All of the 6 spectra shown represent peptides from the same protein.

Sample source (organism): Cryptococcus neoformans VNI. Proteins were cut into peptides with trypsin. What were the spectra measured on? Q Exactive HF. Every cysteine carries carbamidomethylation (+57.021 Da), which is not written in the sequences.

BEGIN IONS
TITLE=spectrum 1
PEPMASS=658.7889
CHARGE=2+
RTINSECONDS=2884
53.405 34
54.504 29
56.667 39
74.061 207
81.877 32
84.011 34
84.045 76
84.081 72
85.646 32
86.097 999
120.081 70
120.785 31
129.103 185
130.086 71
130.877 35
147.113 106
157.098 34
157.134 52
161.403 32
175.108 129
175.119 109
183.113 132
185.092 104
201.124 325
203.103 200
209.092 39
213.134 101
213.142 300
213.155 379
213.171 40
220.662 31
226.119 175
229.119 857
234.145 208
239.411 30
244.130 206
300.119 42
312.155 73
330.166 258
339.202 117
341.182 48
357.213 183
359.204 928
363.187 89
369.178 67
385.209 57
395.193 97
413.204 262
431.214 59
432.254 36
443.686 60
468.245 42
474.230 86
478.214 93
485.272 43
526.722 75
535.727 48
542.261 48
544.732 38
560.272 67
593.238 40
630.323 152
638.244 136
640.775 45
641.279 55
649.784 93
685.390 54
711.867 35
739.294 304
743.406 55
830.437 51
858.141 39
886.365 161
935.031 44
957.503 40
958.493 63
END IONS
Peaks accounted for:
147.113 → y1
234.145 → y2
363.187 → y3
478.214 → y4
638.244 → y5
739.294 → y6
886.365 → y7
443.686 → y7 2+
544.732 → y9 2+
229.119 → b2
330.166 → b3
431.214 → b4
129.103 → y1-H2O
130.086 → y1-NH3
535.727 → y9-H2O 2+
593.238 → y10-H2O 2+
312.155 → b3-H2O
413.204 → b4-H2O
560.272 → b5-H2O
201.124 → a2
649.784 → precursor-H2O 2+
175.108 → int TT-CO
185.092 → int TT-H2O
203.103 → int TT
74.061 → imm T
84.045 → imm E-H2O
84.081 → imm K-NH3
86.097 → imm L/I
120.081 → imm F
Peptide: LDTTFTCDESK [firm, 99%]
Probably mixed in: DKLQSLGVDPSR (2+, m/z 657.85): y1 175.119, b2 244.130, b3 357.213, y3 359.204, y4 474.230, b4 485.272, y6 630.323, b6 685.390, y7 743.406, y8 830.437, y9 958.493

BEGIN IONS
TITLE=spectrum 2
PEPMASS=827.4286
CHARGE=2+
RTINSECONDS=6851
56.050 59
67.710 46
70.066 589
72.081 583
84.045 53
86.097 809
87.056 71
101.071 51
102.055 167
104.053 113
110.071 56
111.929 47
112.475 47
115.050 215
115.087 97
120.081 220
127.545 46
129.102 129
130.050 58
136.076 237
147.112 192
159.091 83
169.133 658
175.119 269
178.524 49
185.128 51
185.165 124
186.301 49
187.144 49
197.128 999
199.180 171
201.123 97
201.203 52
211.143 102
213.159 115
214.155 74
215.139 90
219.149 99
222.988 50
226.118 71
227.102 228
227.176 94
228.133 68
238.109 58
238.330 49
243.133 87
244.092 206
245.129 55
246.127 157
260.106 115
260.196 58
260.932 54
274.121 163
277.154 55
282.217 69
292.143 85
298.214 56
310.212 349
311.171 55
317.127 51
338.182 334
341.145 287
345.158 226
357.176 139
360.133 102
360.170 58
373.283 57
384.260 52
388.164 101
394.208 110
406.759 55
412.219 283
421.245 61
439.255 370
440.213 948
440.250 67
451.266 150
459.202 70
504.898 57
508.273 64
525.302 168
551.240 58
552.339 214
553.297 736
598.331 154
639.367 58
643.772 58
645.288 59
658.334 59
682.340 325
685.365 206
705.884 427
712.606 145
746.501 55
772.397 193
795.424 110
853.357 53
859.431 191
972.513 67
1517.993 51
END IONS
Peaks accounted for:
175.119 → y1
338.182 → y2
451.266 → y3
598.331 → y4
685.365 → y5
772.397 → y6
859.431 → y7
972.513 → y8
705.884 → y12 2+
115.050 → b2
244.092 → b3
341.145 → b4
440.213 → b5
553.297 → b6
682.340 → b7
795.424 → b8
87.056 → a2
412.219 → a5
525.302 → a6
169.133 → int PV-CO
185.165 → int VI-CO
197.128 → int PV
201.123 → int IS
213.159 → int VI
215.139 → int IE-CO
227.102 → int EP
243.133 → int IE
277.154 → int LY
310.212 → int PVI
439.255 → int EPVI
552.339 → int PVIEI
639.367 → int PVIEIS
70.066 → imm P
72.081 → imm V
84.045 → imm E-H2O
86.097 → imm L/I
102.055 → imm E
120.081 → imm F
136.076 → imm Y
Peptide: GGEPVIEISSSFLYR [firm, 99%]

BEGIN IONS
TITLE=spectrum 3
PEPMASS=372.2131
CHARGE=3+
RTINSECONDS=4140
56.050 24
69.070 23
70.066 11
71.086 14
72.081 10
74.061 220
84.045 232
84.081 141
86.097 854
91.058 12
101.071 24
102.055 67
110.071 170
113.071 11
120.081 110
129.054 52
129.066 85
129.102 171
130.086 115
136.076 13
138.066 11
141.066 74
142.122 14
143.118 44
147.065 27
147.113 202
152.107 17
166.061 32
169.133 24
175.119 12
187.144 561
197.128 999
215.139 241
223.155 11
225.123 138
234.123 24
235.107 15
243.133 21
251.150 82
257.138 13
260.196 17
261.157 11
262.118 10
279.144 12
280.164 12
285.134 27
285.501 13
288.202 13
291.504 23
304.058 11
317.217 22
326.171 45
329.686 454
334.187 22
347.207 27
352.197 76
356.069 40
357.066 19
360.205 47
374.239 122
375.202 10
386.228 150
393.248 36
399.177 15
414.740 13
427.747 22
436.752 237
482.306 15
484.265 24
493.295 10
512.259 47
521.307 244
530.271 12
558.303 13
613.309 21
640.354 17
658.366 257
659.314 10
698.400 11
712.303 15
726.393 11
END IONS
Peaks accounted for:
147.113 → y1
74.061 → y1 2+
260.196 → y2
317.217 → y3
374.239 → y4
521.307 → y5
261.157 → y5 2+
658.366 → y6
329.686 → y6 2+
386.228 → y7 2+
436.752 → y8 2+
291.504 → y8 3+
493.295 → y9 2+
243.133 → b2
129.102 → y1-H2O
130.086 → y1-NH3
427.747 → y8-H2O 2+
225.123 → b2-H2O
326.171 → b3-H2O
102.055 → a1
215.139 → a2
223.155 → int IH-CO
251.150 → int IH
257.138 → int HF-CO
262.118 → int FGG
285.134 → int HF
334.187 → int TIH-H2O
352.197 → int TIH
375.202 → int FGGI
399.177 → int HFGG
84.045 → imm E-H2O
84.081 → imm K-NH3
86.097 → imm L/I
110.071 → imm H
120.081 → imm F
Peptide: ELTIHFGGIK [firm, 99%]

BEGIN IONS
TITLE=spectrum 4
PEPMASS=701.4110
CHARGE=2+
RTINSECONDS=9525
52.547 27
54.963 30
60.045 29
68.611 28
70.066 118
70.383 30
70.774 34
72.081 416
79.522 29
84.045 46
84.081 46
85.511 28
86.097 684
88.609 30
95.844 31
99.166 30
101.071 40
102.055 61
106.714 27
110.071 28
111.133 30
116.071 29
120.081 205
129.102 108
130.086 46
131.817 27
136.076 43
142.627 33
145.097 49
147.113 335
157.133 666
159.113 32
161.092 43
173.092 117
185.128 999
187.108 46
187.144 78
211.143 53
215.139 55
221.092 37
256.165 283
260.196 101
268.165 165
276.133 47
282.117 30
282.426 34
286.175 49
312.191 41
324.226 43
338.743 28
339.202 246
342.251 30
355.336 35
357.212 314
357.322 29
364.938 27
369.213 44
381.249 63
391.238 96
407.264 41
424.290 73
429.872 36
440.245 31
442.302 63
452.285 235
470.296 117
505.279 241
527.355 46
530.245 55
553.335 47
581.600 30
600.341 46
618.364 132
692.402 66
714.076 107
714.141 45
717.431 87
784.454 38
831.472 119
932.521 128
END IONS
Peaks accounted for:
147.113 → y1
260.196 → y2
391.238 → y3
505.279 → y4
618.364 → y5
717.431 → y6
831.472 → y7
932.521 → y8
185.128 → b2
256.165 → b3
357.212 → b4
470.296 → b5
784.454 → b8
129.102 → y1-H2O
130.086 → y1-NH3
600.341 → y11-H2O 2+
339.202 → b4-H2O
452.285 → b5-H2O
553.335 → b6-H2O
157.133 → a2
442.302 → a5
692.402 → precursor-H2O 2+
145.097 → int AT-CO
173.092 → int AT
187.144 → int TL-CO
215.139 → int TL
268.165 → int LAT-H2O
286.175 → int LAT
72.081 → imm V
84.081 → imm K-NH3
86.097 → imm L/I
Peptide: ALATLTNVLNMLK [firm, 99%]

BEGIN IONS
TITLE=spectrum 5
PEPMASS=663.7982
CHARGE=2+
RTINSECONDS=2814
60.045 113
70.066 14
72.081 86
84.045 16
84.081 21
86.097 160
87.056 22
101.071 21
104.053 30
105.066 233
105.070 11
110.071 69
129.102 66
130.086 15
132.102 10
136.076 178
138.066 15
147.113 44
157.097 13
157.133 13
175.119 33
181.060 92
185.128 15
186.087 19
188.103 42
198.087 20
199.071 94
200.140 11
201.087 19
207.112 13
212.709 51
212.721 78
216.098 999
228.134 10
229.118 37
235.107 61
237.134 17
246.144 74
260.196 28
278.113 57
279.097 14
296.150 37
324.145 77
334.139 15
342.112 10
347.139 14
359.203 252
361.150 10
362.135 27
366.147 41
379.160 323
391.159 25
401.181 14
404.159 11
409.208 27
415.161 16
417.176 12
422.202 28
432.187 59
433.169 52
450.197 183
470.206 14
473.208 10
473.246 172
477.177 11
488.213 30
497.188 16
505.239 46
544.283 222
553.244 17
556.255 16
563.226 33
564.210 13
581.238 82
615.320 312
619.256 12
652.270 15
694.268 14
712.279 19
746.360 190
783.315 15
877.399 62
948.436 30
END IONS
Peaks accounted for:
175.119 → y1
359.203 → y3
473.246 → y4
544.283 → y5
615.320 → y6
746.360 → y7
877.399 → y8
948.436 → y9
556.255 → y10 2+
216.098 → b2
379.160 → b3
450.197 → b4
581.238 → b5
712.279 → b6
783.315 → b7
198.087 → b2-H2O
199.071 → b2-NH3
361.150 → b3-H2O
362.135 → b3-NH3
432.187 → b4-H2O
433.169 → b4-NH3
563.226 → b5-H2O
564.210 → b5-NH3
694.268 → b6-H2O
60.045 → a1
188.103 → a2
422.202 → a4
553.244 → a5
186.087 → int AN
207.112 → int YA-CO
235.107 → int YA
366.147 → int YAM
497.188 → int YAMM
70.066 → imm P
84.045 → imm Q-NH3
87.056 → imm N
101.071 → imm Q
104.053 → imm M
136.076 → imm Y
Peptide: SQYAMMAANPSR [firm, 99%]

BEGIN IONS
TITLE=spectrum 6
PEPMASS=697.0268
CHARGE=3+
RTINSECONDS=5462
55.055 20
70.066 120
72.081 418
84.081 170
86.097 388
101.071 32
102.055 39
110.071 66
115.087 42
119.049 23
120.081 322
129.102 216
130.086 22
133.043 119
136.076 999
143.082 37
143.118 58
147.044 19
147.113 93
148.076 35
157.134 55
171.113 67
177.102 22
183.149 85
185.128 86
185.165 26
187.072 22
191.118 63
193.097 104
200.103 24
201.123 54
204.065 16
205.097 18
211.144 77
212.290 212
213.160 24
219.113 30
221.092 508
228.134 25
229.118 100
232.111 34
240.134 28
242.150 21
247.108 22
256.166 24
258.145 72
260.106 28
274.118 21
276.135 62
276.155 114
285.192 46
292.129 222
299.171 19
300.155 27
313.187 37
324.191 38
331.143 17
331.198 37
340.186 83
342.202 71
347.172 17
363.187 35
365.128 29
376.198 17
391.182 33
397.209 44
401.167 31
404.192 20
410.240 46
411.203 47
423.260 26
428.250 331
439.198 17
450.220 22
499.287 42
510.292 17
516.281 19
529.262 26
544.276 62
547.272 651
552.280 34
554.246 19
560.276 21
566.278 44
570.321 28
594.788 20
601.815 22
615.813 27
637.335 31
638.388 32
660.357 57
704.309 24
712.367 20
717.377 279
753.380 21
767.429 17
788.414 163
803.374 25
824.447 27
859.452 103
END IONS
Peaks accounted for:
147.113 → y1
276.155 → y2
363.187 → y3
450.220 → y4
547.272 → y5
660.357 → y6
717.377 → y7
788.414 → y8
859.452 → y9
258.145 → b2
428.250 → b4
638.388 → b6
767.429 → b7
824.447 → b8
566.278 → b10 2+
615.813 → b11 2+
129.102 → y1-H2O
130.086 → y1-NH3
529.262 → y5-H2O
240.134 → b2-H2O
410.240 → b4-H2O
115.087 → int AA-CO
143.082 → int AA
143.118 → int GL-CO
171.113 → int GL
177.102 → int GF-CO
183.149 → int LP-CO
187.072 → int EG
200.103 → int AAG
205.097 → int GF
211.144 → int LP
232.111 → int CV-CO
242.150 → int VAA
260.106 → int CV
299.171 → int VAAG
300.155 → int EGL
313.187 → int AAGI
331.143 → int CVA
340.186 → int PIE
365.128 → int GFC
397.209 → int EGLP
401.167 → int PSSE
544.276 → int PIEGF
704.309 → int PIEGFC
70.066 → imm P
72.081 → imm V
84.081 → imm K-NH3
86.097 → imm L/I
102.055 → imm E
120.081 → imm F
133.043 → imm C(cam)
Peptide: KEGLPIEGFCVAAGIPSSEK [firm, 99%]

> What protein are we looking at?
Fatty acid synthase subunit beta, fungi type (CNAG_02099, J9VVH4).